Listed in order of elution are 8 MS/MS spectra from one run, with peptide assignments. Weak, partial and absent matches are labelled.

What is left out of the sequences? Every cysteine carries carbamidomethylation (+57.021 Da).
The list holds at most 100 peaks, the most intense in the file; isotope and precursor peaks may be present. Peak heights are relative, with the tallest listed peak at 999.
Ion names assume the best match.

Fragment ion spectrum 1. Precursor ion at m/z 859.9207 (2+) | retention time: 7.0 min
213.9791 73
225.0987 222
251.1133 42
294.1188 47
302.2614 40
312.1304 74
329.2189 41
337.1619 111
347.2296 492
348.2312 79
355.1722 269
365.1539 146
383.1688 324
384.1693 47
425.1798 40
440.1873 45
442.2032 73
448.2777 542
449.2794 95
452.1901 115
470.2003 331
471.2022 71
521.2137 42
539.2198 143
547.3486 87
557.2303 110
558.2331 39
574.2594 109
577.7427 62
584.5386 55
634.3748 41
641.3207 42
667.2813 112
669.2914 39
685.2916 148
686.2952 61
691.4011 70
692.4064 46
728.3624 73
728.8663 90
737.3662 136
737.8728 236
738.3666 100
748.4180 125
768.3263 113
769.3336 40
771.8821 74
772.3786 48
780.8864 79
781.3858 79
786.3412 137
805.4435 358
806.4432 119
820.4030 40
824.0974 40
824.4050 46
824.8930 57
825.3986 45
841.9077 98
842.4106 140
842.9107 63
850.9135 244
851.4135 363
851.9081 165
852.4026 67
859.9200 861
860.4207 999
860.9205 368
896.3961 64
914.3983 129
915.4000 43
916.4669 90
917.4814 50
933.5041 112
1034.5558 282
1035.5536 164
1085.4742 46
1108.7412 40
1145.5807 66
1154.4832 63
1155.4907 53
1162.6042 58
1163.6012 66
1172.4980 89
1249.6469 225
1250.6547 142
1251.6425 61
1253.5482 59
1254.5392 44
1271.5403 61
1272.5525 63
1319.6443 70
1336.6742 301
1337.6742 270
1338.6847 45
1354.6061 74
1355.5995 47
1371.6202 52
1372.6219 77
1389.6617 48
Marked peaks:
ion	m/z
y2 +K[Lactyl]K	347.23
y3 +T	448.28
y4 +V	547.35
y5 +S	634.37
y6 +G	691.40
y7 +G	748.42
y8 +G	805.44
y9 +Q	933.50
y10 +T	1034.56
y11 +Q	1162.60
y12 +S	1249.65
y13 +S	1336.67
y14²⁺ +H	737.37
y15²⁺ +S	780.89
y16²⁺ +S	824.41
b4	383.17
b5 +S	470.20
b6 +S	557.23
b7 +Q	685.29
b8 +T	786.34
b9 +Q	914.40
b12 +GGG	1085.47
b13 +S	1172.50
b15 +VT	1372.62
y2-H2O	329.22
y9-NH3	916.47
y11-NH3	1145.58
y13-NH3	1319.64
y14-H2O²⁺	728.36
y14-NH3²⁺	728.87
y15-H2O²⁺	771.88
b4-H2O	365.15
b5-H2O	452.19
b6-H2O	539.22
b7-H2O	667.28
b8-H2O	768.33
b9-H2O	896.40
b13-H2O	1154.48
b13-H2O²⁺	577.74
b14-H2O	1253.55
b15-H2O	1354.61
a4	355.17
a5	442.20
precursor-H2O²⁺	850.91
precursor-NH3²⁺	851.41
precursor²⁺	859.92
internal SH	225.10
internal SSH-H2O	294.12
internal SSH	312.13
internal HSSQ	440.19
y2+i	348.23
b4+i	384.17
y3+i	449.28
b5+i	471.20
b6+i	558.23
b7+i	686.30
y6+i	692.41
y14²⁺+i	737.87
b8-H2O+i	769.33
y15-H2O²⁺+i	772.38
y15²⁺+i	781.39
y8+i	806.44
precursor-NH3²⁺+i	851.91
precursor-NH3²⁺+2i	852.40
precursor²⁺+i	860.42
precursor²⁺+2i	860.92
b9+i	915.40
y10+i	1035.55
b13-H2O+i	1155.49
y11+i	1163.60
y12+i	1250.65
y13+i	1337.67
y13+2i	1338.68
b15-H2O+i	1355.60
Proposed peptide: ASSHSSQTQGGGSVTK[Lactyl]K
Reliability: 0.75
Other contenders: another sequence or form (0.25)
Neutral mass: 1717.827 Da

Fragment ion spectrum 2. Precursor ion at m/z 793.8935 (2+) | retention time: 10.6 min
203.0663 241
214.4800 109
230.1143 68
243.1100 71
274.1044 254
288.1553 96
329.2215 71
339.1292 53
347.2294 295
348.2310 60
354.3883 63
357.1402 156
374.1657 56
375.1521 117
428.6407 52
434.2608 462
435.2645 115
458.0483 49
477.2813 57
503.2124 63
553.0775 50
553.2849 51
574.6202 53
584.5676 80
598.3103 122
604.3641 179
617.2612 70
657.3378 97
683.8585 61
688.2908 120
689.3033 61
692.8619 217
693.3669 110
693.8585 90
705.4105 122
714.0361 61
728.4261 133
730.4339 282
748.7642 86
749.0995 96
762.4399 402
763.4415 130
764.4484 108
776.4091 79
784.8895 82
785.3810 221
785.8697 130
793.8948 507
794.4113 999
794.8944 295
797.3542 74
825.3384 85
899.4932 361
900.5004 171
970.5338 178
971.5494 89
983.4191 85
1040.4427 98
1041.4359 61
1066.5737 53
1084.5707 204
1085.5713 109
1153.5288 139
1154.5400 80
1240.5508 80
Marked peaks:
ion	m/z
y2 +K[Lactyl]K	347.23
y3 +S	434.26
y5 +GI	604.36
y6 +T	705.41
y7 +G	762.44
y8 +H	899.49
y9 +A	970.53
y10 +N	1084.57
y12²⁺ +TQ	657.34
y13²⁺ +A	692.86
b2 +SD	203.07
b3 +A	274.10
b4 +T	375.15
b5 +Q	503.21
b6 +N	617.26
b7 +A	688.29
b8 +H	825.34
b10 +GT	983.42
b11 +G	1040.44
b12 +I	1153.53
b13 +S	1240.55
y2-H2O	329.22
y10-H2O	1066.57
y11-NH3²⁺	598.31
y13-H2O²⁺	683.86
b4-H2O	357.14
a8	797.35
precursor-H2O²⁺	784.89
precursor-NH3²⁺	785.38
precursor²⁺	793.89
internal TQ	230.11
internal QN	243.11
internal SK[Lactyl]	288.16
y2+i	348.23
y3+i	435.26
y13²⁺+i	693.37
y7+i	763.44
y7+2i	764.45
y8+i	900.50
y10+i	1085.57
b12+i	1154.54
Proposed peptide: SDATQNAHGTGISK[Lactyl]K
Reliability: 0.85
Other contenders: another sequence or form (0.15)
Modified residues: lactylation on K14 | Formula: C64H107N21O26 | Matched intensity: 67% | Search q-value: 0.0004 | Source protein: Forkhead box protein J3 (FOXJ3, Q9UPW0) | Species: Homo sapiens | Neutral mass: 1585.772 Da

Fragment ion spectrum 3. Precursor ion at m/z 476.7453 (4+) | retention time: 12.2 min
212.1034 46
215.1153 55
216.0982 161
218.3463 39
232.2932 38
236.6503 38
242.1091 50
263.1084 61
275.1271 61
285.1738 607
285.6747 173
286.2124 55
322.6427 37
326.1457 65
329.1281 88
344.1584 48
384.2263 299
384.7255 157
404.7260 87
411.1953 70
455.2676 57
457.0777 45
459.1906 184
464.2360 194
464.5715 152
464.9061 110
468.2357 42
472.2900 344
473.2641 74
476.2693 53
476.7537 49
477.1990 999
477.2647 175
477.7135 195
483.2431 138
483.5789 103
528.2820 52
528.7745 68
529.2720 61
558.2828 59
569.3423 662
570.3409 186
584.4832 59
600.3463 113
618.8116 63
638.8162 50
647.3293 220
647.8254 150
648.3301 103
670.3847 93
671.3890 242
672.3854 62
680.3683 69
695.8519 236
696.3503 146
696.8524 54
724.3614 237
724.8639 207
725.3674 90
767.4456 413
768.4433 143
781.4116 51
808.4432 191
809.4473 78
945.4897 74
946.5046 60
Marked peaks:
ion	m/z
y3 +PK[Lactyl]R	472.29
y3²⁺	236.65
y4 +Q	600.35
y5 +A	671.39
y6 +H	808.44
y6²⁺	404.73
y7 +H	945.49
y7²⁺	473.26
y9²⁺ +YQ	618.81
y10²⁺ +G	647.33
y11²⁺ +P	695.85
y11³⁺	464.24
y12²⁺ +G	724.36
y12³⁺	483.24
b3 +AGS	216.10
b4 +Q	344.16
y3-NH3	455.27
y8-NH3²⁺	528.77
y10-NH3²⁺	638.82
b4-H2O	326.15
internal GPG	212.10
internal HH	275.13
y11³⁺+i	464.57
y11³⁺+2i	464.91
y12³⁺+i	483.58
y8-NH3²⁺+i	529.27
y10²⁺+i	647.83
y10²⁺+2i	648.33
y11²⁺+i	696.35
y11²⁺+2i	696.85
y12²⁺+i	724.86
y12²⁺+2i	725.37
y6+i	809.45
Proposed peptide: AGSQLGPGYQHHAQPK[Lactyl]R
Reliability: 0.85
Other contenders: another sequence or form (0.15)
Modified residues: lactylation on K16 | Formula: C82H126N28O25 | Matched intensity: 43% | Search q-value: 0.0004 | Source protein: Kinesin-like protein KIF23 (KIF23, Q02241) | Species: Homo sapiens | Neutral mass: 1902.952 Da

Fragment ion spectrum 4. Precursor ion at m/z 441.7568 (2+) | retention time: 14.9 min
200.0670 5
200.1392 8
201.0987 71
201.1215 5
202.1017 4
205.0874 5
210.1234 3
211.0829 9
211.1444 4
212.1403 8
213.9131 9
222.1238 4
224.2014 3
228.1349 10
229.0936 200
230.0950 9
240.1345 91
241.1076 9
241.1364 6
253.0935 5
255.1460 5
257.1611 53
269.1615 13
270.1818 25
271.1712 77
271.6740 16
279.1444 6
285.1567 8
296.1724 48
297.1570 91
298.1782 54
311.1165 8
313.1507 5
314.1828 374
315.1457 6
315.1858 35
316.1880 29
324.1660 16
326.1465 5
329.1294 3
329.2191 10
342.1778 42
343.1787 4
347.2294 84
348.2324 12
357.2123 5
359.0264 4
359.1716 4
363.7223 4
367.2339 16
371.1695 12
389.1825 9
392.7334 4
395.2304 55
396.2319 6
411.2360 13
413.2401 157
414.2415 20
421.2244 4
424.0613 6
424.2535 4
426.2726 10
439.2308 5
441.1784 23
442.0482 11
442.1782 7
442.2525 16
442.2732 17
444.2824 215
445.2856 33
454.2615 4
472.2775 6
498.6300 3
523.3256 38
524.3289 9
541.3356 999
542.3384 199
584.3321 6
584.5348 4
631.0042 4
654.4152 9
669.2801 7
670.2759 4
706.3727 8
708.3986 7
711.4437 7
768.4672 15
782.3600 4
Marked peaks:
ion	m/z
y2 +K[Lactyl]K	347.23
y3 +P	444.28
y4 +P	541.34
y4²⁺	271.17
y5 +L	654.42
y6 +G	711.44
y7 +G	768.47
b4	229.09
b5 +L	342.18
b6 +P	439.23
y2-H2O	329.22
y3-H2O	426.27
y4-H2O	523.33
b4-H2O	211.08
b5-H2O	324.17
b6-H2O	421.22
a4	201.10
a5	314.18
a6	411.24
internal LP	211.14
internal GGL	228.13
internal PK[Lactyl]-CO	270.18
internal GGGL	285.16
internal PK[Lactyl]	298.18
internal PPK[Lactyl]	395.23
a4+i	202.10
b4+i	230.10
y4²⁺+i	271.67
a5+i	315.19
b5+i	343.18
y2+i	348.23
internal PPK[Lactyl]+i	396.23
y3+i	445.29
y4-H2O+i	524.33
y4+i	542.34
Proposed peptide: GGGGLPPK[Lactyl]K
Reliability: 0.70
Other contenders: another sequence or form (0.30)
Neutral mass: 881.499 Da

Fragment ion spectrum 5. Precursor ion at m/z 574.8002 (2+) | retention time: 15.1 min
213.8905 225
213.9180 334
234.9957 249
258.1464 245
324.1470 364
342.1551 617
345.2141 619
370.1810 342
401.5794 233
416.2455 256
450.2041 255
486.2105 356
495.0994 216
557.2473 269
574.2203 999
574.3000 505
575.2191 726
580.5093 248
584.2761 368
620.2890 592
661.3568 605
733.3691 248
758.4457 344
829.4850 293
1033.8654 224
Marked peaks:
ion	m/z
y3 +PTK	345.21
y4 +A	416.25
y7 +AAK[Lactyl]	758.45
y8 +A	829.49
b7	733.37
Proposed peptide: TAM[Oxidation]AAAK[Lactyl]APTK
Reliability: 0.40
Other contenders: another sequence or form (0.60)
Neutral mass: 1147.586 Da

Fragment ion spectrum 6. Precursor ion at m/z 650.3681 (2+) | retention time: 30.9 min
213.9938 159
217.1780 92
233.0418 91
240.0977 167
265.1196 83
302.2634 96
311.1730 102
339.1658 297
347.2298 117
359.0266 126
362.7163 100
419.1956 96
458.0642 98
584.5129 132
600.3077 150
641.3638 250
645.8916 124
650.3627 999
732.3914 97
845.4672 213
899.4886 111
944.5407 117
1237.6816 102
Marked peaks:
ion	m/z
y2 +K[Lactyl]K	347.23
y6	732.39
y7 +L	845.47
y8 +V	944.54
b2-NH3	240.10
b3-NH3	339.17
precursor-H2O²⁺	641.36
precursor²⁺	650.36
Proposed peptide: QQVVLENAAK[Lactyl]K
Reliability: 0.30
Other contenders: QQVVLENAAKK[Lactyl] (0.05); another sequence or form (0.65)
Neutral mass: 1298.722 Da

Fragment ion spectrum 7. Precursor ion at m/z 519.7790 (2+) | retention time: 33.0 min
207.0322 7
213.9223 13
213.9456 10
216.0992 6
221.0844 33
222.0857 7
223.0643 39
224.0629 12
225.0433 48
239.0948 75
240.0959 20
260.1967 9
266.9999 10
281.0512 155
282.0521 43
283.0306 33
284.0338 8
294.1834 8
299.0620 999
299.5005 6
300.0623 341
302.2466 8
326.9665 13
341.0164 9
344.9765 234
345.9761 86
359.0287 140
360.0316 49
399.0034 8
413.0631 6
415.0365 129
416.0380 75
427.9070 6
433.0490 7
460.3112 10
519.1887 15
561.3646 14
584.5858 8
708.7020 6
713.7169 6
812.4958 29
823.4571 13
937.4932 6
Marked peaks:
ion	m/z
y2 +IK	260.20
y3 +K[Lactyl]	460.31
y4 +T	561.36
y6 +DF	823.46
y7 +N	937.49
b2 +TN	216.10
Proposed peptide: TNDFTK[Lactyl]IK
Reliability: 0.35
Other contenders: TNDFTKIK[Lactyl] (0.05); another sequence or form (0.60)
Neutral mass: 1037.543 Da

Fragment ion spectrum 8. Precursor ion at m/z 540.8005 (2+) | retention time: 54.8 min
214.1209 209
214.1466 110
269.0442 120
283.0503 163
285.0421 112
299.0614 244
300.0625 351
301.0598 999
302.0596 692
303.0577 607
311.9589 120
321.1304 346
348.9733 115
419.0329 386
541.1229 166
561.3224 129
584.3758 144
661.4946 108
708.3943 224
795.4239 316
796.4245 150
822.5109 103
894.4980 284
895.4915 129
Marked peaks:
ion	m/z
y4	561.32
y5 +F	708.39
y6 +S	795.42
y7 +V	894.50
y6+i	796.42
Proposed peptide: SVVSFDK[Lactyl]VK
Reliability: 0.80
Other contenders: SVVSFDKVK[Lactyl] (0.10)
Source protein: Scaffold attachment factor B1 (SAFB, Q15424) | Species: Homo sapiens | Neutral mass: 1079.586 Da

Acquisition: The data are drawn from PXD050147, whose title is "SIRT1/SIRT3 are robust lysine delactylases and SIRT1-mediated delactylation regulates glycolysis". Derived from Homo sapiens. Sample conditions: strain: HepG2; material: cells; health: hepatoblastoma; genotype: SIRT1 knockout; extract: lysine lactylation peptide enrichment (pan anti-Kla). Digestion: trypsin. The measurements used Q Exactive HF as the mass spectrometer and HCD for fragmentation.